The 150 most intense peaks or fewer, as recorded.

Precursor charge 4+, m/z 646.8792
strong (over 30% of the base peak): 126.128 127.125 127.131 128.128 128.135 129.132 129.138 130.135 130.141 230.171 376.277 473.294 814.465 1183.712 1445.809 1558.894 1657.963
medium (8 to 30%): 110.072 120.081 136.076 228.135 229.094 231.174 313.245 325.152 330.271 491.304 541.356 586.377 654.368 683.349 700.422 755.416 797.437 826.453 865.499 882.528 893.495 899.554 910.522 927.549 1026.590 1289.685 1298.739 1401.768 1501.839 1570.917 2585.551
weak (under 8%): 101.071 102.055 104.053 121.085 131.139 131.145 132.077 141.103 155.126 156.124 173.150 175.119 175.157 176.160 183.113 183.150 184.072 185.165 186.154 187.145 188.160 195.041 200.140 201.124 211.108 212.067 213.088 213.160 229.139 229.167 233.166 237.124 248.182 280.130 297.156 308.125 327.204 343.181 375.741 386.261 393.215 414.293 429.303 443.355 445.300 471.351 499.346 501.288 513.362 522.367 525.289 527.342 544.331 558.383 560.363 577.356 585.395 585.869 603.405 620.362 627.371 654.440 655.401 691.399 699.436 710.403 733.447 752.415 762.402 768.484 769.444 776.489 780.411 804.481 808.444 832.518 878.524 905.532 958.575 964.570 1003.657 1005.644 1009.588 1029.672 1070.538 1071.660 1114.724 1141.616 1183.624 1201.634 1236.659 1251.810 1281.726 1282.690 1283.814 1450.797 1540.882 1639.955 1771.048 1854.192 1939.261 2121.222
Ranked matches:
- DK[+229.1629]LNNLVLFDK[+229.1629]ATYDK[+229.1629]: 99%
Modified residues: a TMT 6/10/11-plex tag on K2, a TMT 6/10/11-plex tag on K11 and a TMT 6/10/11-plex tag on K16 | Formula: C110[13C]12H197N24[15N]3O33 | Theoretical neutral mass: 2583.4881 Da | Precursor mass error: -0.1 ppm | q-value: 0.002 | Protein match: Small ribosomal subunit protein eS25 (RPS25, P62851) | Residues: 42-57
Identified fragments: F immonium (120.081), F immonium 13C (121.085), reporter ion (126.128), reporter ion (127.125), reporter ion (127.131), reporter ion (128.128), reporter ion (128.135), reporter ion (129.132), reporter ion (129.138), reporter ion (130.135), reporter ion (130.141), reporter ion (131.139), reporter ion (131.145), Y immonium (136.076), int LV-CO (185.165), int LN-CO (200.140), int LV (213.160), int LN (228.135), int NN (229.094), int LN 13C (229.139), cleaved tag (230.171), cleaved tag 13C (231.174), int NLV (327.204), y1 (376.277), int K[+229.1629]A (429.303), int K[+229.1629]L-CO (443.355), a2 (445.300), int K[+229.1629]L (471.351), b2 (473.294), y2 (491.304), int DK[+229.1629]A (544.331), a3 (558.383), int K[+229.1629]LN (585.395), b3 (586.377), int FDK[+229.1629] (620.362), y3 (654.368), int FDK[+229.1629]A (691.399), int K[+229.1629]LNN (699.436), b4 (700.422), int LFDK[+229.1629] (733.447), y4 (755.416), b5-NH3 (797.437), y5-H2O (808.444), b5 (814.465), y5 (826.453), a6 (899.554), b6-NH3 (910.522), b6 (927.549), b7-NH3 (1009.588), y6 (1183.712), y7 (1298.739), y8 (1445.809), y9-H2O (1540.882), y9 (1558.894), y10-H2O (1639.955), y10 (1657.963), y11 (1771.048)

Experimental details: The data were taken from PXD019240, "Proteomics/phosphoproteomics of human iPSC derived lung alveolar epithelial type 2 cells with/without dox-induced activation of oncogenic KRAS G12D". Taxon: Homo sapiens. The sample was digested using trypsin. Instrument = Q Exactive HF-X. Fragments with a clear isotope pattern were recalculated as singly charged ions.